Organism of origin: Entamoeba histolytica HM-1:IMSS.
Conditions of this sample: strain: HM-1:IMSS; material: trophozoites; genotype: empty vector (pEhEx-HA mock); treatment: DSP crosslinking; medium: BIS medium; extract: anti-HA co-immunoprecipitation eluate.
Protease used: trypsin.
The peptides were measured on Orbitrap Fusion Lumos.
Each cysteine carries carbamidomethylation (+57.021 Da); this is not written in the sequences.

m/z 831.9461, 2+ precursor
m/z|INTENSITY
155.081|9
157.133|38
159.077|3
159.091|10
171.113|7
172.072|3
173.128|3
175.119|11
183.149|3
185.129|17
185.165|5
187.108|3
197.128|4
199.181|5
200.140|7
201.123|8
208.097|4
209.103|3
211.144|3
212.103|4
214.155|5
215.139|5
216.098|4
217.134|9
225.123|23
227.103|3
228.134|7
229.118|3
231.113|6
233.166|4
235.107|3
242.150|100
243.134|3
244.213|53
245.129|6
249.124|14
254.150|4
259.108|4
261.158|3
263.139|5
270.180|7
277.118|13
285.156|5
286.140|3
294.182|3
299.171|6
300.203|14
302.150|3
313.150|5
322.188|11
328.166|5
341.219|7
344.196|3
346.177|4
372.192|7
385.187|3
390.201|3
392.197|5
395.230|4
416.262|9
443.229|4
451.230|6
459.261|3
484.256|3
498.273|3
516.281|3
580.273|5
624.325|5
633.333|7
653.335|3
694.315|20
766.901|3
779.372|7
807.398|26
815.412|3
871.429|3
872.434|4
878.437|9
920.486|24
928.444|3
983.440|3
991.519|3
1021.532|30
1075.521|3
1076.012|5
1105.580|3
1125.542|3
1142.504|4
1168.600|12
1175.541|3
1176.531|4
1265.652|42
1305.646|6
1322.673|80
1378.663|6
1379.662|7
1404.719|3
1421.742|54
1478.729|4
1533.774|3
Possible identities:
1. LQVGPFTLLNEEFR	0.99
Modified residues: none | Chemical formula: C77H119N19O22 | Precursor error: -0.0 ppm | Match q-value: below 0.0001
What each peak is: y1 175.119 | y2 322.188 | y3 451.230 | y4 580.273 | y5 694.315 | y6 807.398 | y7 920.486 | y8 1021.532 | y9 1168.600 | y10 1265.652 | y10²⁺ 633.333 | y11 1322.673 | y12 1421.742 | b2 242.150 | b3 341.219 | y10-H2O²⁺ 624.325 | y11-NH3 1305.646 | y12-NH3 1404.719 | b2-NH3 225.123 | a2 214.155 | int. GP 155.081 | int. TL-H2O 197.128 | int. QV-CO 200.140 | int. TL 215.139 | int. PF-CO 217.134 | int. QV 228.134 | int. FT-H2O 231.113 | int. PF 245.129 | int. FT 249.124 | int. VGP 254.150 | int. EF-H2O 259.108 | int. EF 277.118 | int. QVG 285.156 | int. GPF 302.150 | int. PFT-H2O 328.166 | int. PFT 346.177 | int. PFTL 459.261